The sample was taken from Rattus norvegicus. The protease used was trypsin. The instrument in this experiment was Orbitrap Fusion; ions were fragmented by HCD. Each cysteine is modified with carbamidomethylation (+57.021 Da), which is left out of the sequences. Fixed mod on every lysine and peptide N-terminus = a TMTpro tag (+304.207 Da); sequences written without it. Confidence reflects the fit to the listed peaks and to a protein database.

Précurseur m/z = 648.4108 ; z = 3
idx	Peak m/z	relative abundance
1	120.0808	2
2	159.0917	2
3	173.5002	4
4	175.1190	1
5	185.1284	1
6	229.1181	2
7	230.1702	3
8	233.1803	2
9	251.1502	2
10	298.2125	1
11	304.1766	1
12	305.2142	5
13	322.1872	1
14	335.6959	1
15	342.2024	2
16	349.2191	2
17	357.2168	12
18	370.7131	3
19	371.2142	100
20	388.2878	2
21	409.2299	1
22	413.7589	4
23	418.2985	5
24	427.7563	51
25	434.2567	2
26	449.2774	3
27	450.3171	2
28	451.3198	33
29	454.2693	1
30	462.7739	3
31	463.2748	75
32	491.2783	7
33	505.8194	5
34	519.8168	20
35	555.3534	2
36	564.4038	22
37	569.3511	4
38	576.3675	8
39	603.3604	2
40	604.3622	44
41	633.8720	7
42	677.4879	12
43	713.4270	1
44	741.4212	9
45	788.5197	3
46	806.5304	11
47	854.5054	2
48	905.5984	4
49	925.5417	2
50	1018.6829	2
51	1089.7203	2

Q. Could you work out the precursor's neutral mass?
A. First m/z − 1.00728, then × 3: 1942.211 Da.

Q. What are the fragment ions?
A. 371.2142 b4++, 463.2748 b6++, 427.7563 b5++, 604.3622 b3, 451.3198 y1, 564.4038 y2, 519.8168 b7++, 677.4879 y3, 806.5304 y4, 741.4212 b4, 576.3675 a3, 491.2783 b2, 633.8720 b9++, 305.2142 tag ion, 569.3511 b8++, 905.5984 y5, 788.5197 y4-H2O, 1018.6829 y6, 854.5054 b5, 434.2567 b1, 925.5417 b6, 342.2024 internal-LVE, 229.1181 internal-VE, 251.1502 internal-IH, 1089.7203 y7, 185.1284 internal-LA, 713.4270 a4, 454.2693 b6-H2O++, 298.2125 internal-LAL, 322.1872 internal-HLA

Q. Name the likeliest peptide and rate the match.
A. EGIHLALVELLK (prob. 0.99)

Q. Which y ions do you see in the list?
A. y1, y2, y3, y4, y5, y6 and y7.

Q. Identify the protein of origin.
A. Integrator complex subunit 4 (Ints4, A0ABK0LSN0), residues 514 to 525; the same sequence is also encoded elsewhere (other genes: 1).